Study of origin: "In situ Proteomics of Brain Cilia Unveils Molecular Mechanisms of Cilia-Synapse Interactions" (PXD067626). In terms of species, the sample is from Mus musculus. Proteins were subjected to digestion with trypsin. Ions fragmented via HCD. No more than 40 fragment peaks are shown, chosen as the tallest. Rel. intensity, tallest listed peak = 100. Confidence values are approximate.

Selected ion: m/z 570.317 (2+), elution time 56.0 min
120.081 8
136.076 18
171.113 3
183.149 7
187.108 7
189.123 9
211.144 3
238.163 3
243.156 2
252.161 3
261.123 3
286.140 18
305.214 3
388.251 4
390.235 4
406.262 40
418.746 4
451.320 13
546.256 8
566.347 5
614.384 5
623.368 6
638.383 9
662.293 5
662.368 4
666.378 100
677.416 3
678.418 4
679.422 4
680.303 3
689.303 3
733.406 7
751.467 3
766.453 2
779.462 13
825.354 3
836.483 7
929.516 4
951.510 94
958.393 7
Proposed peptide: [+304.2071]-TPYLGDVA, 99%
Molecular formula: C46[13C]7H83N9[15N]2O16
Monoisotopic mass: 1138.6195 Da
Intensity explained: 73%
Backbone bonds with an ion: 5 of 7
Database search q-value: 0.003
Protein match: Dihydropyrimidinase-related protein 5 (Dpysl5, Q9EQF6)
Protein positions: 490-497
Taxon: Mus musculus
Precursor neutral mass: 1138.619 Da
Cleavage: one end was not made by the enzyme
Residues whose order the peaks leave open: P2-Y3, V7-A8
Ions assigned:
imm Y: 136.076
y2-H2O: 171.113
y2: 189.123
int PY: 261.123
y3-H2O: 286.140
tag ion: 305.214
b1: 406.262
int PYLGD: 546.256
a3: 638.383
b3: 666.378
a4: 751.467
b4: 779.462
b5: 836.483
b6: 951.510